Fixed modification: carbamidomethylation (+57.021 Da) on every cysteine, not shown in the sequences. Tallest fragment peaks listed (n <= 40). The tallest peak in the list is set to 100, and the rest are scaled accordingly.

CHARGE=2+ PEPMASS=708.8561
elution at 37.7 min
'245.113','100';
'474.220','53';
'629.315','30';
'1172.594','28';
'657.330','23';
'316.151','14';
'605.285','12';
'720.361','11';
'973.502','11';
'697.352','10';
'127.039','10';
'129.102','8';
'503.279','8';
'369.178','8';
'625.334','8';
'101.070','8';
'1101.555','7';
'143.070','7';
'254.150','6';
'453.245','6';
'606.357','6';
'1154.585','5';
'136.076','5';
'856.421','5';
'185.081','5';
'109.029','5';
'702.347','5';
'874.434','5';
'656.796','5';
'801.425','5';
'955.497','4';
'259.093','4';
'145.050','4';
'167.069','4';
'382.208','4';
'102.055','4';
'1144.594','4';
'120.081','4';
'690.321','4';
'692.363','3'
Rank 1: EEIKGYPGVQAPE
Est. probability: 99%
Chemical formula: C63H97N15O22; Calculated monoisotopic mass: 1415.6933 Da; Precursor mass error: +3.1 ppm; Explained intensity: 55%; Bond coverage: 6 of 12; From protein: Secretogranin-1 (CHGB, P05060); Protein's organism: Homo sapiens; Precursor neutral mass: 1415.698 Da
Interpreted peaks: 101.070: imm Q; 102.055: a1; 136.076: imm Y; 245.113: y2; 254.150: PGV internal; 259.093: b2; 316.151: y3; 382.208: PGVQ internal; 453.245: PGVQA internal; 692.363: a6; 697.352: y7; 702.347: b6-H2O; 720.361: b6; 856.421: b8-H2O; 874.434: b8; 955.497: b9-H2O; 973.502: b9; 1101.555: b10; 1144.594: a11; 1154.585: b11-H2O; 1172.594: b11

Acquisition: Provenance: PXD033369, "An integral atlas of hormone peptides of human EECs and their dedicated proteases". The biological material was derived from Homo sapiens. Sample details: genotype: wild type. The experiment did not involve protease digestion of the sample. Measurements were performed with Orbitrap Exploris 480 as the instrument.